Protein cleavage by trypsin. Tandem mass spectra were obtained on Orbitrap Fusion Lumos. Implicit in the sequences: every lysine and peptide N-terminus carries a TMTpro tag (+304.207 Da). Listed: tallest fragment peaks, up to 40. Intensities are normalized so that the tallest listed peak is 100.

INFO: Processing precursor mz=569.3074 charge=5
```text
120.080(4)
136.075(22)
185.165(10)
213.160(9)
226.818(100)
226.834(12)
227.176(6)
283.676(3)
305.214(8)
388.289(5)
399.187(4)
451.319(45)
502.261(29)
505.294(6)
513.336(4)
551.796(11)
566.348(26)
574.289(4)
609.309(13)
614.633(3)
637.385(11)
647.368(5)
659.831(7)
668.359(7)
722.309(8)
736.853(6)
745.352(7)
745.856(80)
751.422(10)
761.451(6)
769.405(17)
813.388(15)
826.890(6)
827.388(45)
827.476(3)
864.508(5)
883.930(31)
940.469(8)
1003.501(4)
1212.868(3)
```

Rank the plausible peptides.
AEYTPHVDTGDYIIVLNADK, 99%

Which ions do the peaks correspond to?
b11++ at 745.856; y1 at 451.319; b12++ at 827.388; b13++ at 883.930; b6++ at 502.261; y2 at 566.348; immonium Y at 136.075; b4 at 769.405; b8++ at 609.309; b7++ at 551.796; y3 at 637.385; internal IV-CO at 185.165; y4 at 751.422; internal IV at 213.160; b14++ at 940.469; whole tag at 305.214; b3 at 668.359; b9++ at 659.831; internal II at 227.176; b11-H2O++ at 736.853; b2 at 505.294; y5 at 864.508; y2++ at 283.676

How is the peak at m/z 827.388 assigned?
It is b12++ at m/z 827.388: the first 12 residues (AEYTPHVDTGDY), charge 2+.

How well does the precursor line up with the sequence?
Calc. m/z 569.3082, error -1.4 ppm.

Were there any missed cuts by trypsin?
Missed cleavages: none.